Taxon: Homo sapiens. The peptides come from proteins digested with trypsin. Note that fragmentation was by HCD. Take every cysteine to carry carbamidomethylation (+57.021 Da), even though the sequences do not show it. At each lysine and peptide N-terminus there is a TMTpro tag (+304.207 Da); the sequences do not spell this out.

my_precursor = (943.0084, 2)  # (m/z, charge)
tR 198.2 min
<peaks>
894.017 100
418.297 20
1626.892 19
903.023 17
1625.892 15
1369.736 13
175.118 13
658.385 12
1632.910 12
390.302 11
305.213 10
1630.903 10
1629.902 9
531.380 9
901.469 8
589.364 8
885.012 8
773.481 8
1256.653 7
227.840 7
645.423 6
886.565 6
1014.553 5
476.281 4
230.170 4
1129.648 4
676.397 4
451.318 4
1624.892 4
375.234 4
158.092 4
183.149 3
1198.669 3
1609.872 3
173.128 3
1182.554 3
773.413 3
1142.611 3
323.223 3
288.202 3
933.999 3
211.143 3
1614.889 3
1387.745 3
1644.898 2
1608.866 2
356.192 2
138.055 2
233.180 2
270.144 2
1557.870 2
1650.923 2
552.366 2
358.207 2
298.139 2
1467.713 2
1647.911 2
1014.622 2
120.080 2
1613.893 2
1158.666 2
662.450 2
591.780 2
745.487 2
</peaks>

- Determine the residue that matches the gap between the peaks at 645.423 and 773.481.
  Delta = 128.058; match: glutamine (Q) (residue mass 128.059).

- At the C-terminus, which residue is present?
  It is arginine (R).

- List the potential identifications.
  ILNQLGADS(ph)LTSLR
Conf.: firm

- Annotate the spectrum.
    894.017 prec-H3PO4^2
  418.297 b1
  1369.736 y13-H3PO4
  175.118 y1
  658.385 y6-H3PO4
  390.302 a1
  305.213 tag ion
  531.380 b2
  901.469 y9-H3PO4
  589.364 y5
  773.481 b4
  1256.653 y12-H3PO4
  645.423 b3
  886.565 b5
  1014.553 y10-H3PO4
  476.281 y4
  1129.648 b8
  375.234 y3
  158.092 y1-NH3
  1198.669 b9-H3PO4
  773.413 y7-H3PO4
  1142.611 y11-H3PO4
  288.202 y2
  933.999 prec-H2O^2
  356.192 LNQ internal
  358.207 y3-NH3
  1467.713 y13
  1014.622 b7
  745.487 a4

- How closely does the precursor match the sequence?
  With a calculated m/z of 943.0094, the error comes to -1.1 ppm.

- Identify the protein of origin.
  Transcription factor BTF3 (BTF3, P20290), residues 150 to 163.